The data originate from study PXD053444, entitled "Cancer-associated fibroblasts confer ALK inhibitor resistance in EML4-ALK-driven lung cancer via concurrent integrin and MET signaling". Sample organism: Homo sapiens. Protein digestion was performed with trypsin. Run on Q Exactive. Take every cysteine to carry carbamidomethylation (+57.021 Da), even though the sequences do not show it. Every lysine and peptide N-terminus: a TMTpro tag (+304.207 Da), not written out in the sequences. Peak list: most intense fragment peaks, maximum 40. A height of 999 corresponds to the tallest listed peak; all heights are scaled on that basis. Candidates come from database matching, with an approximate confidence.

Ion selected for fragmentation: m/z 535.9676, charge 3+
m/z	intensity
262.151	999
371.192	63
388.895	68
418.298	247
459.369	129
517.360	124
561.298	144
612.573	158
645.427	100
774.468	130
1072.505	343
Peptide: IVQEDRAVESR
Match probability: 0.99
Modified residues: only the fixed ones | Chemical formula: C61[13C]7H117N19[15N]2O23 | Intensity explained: 83% | Backbone bonds with an ion: 6 of 10 | Protein's organism: Homo sapiens
Fragment assignments: 262.151: y2; 418.298: b1; 517.360: b2; 561.298: y5; 645.427: b3; 774.468: b4; 1072.505: y9-NH3